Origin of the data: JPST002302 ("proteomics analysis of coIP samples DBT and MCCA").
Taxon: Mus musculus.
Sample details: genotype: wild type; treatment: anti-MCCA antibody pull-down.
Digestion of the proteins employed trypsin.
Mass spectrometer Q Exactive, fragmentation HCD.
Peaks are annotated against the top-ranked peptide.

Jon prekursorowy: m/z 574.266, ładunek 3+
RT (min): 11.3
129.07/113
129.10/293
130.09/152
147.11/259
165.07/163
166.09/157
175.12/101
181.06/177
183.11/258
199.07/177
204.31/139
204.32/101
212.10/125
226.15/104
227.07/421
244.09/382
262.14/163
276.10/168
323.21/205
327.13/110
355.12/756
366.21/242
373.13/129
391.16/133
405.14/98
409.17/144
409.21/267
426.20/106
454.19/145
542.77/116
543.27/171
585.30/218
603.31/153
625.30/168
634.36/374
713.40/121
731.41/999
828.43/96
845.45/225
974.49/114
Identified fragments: 147.11 y1; 262.14 y2; 409.21 y3; 634.36 y5; 731.41 y6; 366.21 y6²⁺; 845.45 y7; 974.49 y8; 625.30 y10²⁺; 373.13 b3; 129.10 y1-H2O; 130.09 y1-NH3; 713.40 y6-H2O; 828.43 y7-NH3; 542.77 y9-H2O²⁺; 543.27 y9-NH3²⁺; 227.07 b2-H2O; 355.12 b3-H2O; 454.19 b4-H2O; 212.10 int(NP); 226.15 int(PK); 244.09 int(DQ); 276.10 int(M(ox)Q); 323.21 int(PPK); 405.14 int(M(ox)QQ(deam)); 585.30 int(PPKFD)
ID: EDQVM(ox)QQ(deam)NPPKFDK
Match confidence: probable
Other possibilities: EDQVM(ox)Q(deam)QNPPKFDK (unlikely)
PTMs: oxidation on M5 and deamidation on Q7; Formula: C73H113N19O27S; Calculated mass: 1719.7774 Da; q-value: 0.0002; Order not shown by the fragments: E1-Q3, M5-Q6, P10-K11